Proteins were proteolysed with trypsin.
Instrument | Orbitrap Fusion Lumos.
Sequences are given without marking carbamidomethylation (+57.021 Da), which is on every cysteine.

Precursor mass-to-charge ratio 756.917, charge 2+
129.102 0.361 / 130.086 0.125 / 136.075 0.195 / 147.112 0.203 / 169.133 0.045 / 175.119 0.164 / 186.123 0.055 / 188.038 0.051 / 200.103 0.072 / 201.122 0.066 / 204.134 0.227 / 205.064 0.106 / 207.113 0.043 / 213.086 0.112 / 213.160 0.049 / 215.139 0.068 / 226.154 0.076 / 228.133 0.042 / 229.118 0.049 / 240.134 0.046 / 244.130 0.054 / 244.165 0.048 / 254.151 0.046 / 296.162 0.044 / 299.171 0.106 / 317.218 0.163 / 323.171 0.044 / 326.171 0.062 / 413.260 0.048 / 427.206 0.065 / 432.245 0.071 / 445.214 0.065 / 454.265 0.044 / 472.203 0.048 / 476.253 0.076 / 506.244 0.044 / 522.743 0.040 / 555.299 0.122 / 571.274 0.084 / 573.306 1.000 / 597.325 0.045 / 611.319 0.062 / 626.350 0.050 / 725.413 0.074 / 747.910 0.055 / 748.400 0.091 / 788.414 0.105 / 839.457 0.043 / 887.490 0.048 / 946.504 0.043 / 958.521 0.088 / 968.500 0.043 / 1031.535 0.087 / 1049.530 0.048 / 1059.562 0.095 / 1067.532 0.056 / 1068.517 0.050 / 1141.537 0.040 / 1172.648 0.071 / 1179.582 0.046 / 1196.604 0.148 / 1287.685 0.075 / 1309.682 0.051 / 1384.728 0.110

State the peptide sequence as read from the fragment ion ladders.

Given a precursor m/z of 756.917 and a charge of 2+, the neutral mass equals 1511.819 Da.

In the y series, reading runs from the C-terminus and begins at water plus a proton (19.018):
y1 147.112: +128.094 = K
y2 204.134: +57.022 = G
y3 317.218: +113.084 = L/I
y4 432.245: +115.027 = D
y? 788.414: +356.169 = a gap, not read here
y? 887.490: +99.076 = V
y? 958.521: +71.031 = A
y? 1059.562: +101.041 = T
y? 1172.648: +113.086 = L/I
y? 1287.685: +115.037 = D
y? 1384.728: +97.043 = P
Final y -> MH+: 128.10 = K

b-ion series, N-terminus onward, starting at 1.007 (a proton):
b2 226.154: +225.147 = a gap that fits K + P (order open)
b4 454.265: +228.111 = a gap that fits D + L/I, or E + V, or M + P (order open)
b6 626.350: +172.085 = a gap that fits A + T (order open)
b7 725.413: +99.063 = V
b8 839.457: +114.044 = N
b9 968.500: +129.043 = E
b11 1196.604: +228.104 = a gap that fits D + L/I, or E + V, or M + P, or N + N (order open)
b12 1309.682: +113.078 = L/I
The whole peptide (MH+ - H2O) lies 185.13 above the last b ion, matching a gap that fits G + K (order open)

Joining the ladders at b 968.500 and y 432.245: 113.09 = L/I

Peptide match KPDLTAVNELDLGK; calc. mass 1511.820 Da. Note that the steps do not separate L from I.

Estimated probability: 0.99
Assignments: y1-H2O+ (129.102), y1-NH3+ (130.086), y1+ (147.112), y2-H2O+ (186.123), y2+ (204.134), b2+ (226.154), y3+ (317.218), b3-H2O+ (323.171), internal PDL (326.171), y4+ (432.245), b4+ (454.265), internal NELD (472.203), internal PDLTAV (597.325), b6+ (626.350), b7+ (725.413), precursor-H2O++ (747.910), precursor-NH3++ (748.400), y7+ (788.414), b8+ (839.457), y8+ (887.490), y9+ (958.521), b9+ (968.500), y10+ (1059.562), y11+ (1172.648), b11-NH3+ (1179.582), b11+ (1196.604), y12+ (1287.685), b12+ (1309.682), y13+ (1384.728)